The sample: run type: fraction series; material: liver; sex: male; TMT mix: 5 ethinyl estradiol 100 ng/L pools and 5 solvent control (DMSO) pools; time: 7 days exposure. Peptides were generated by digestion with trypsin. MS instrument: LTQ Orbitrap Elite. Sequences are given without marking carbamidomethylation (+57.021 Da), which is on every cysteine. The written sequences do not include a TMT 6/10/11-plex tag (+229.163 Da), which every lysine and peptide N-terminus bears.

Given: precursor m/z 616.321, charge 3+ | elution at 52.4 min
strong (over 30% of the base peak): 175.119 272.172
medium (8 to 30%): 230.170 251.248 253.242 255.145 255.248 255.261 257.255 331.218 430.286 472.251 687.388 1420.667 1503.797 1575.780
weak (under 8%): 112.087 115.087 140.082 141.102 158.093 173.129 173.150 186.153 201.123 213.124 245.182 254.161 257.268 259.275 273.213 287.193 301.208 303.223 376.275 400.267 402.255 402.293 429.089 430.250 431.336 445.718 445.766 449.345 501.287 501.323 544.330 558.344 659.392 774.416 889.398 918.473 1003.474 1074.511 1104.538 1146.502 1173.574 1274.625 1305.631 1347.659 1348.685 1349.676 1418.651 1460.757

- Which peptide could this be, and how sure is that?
  1) TVAGESGSADTVRDPR (0.99)

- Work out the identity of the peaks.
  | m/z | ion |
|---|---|
| 112.087 | imm. R-NH3 |
| 158.093 | y1-NH3 |
| 173.129 | internal TV-CO |
| 175.119 | y1 |
| 201.123 | internal TV |
| 230.170 | intact tag |
| 254.161 | y2-H2O |
| 255.145 | y2-NH3 |
| 272.172 | y2 |
| 303.223 | a1 |
| 331.218 | b1 |
| 402.293 | a2 |
| 430.286 | b2 |
| 472.251 | internal DTVR |
| 501.323 | b3 |
| 558.344 | b4 |
| 659.392 | a5 |
| 687.388 | b5 |
| 774.416 | b6 |
| 918.473 | b8 |
| 1104.538 | b10 |
| 1460.757 | b13 |
| 1575.780 | b14 |

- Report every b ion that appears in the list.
  b1, b2, b3, b4, b5, b6, b8, b10, b13 and b14.

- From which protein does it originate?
  Catalase (CAT, P00432, Bos taurus), residues 115 to 130 (shared; other genes: 1).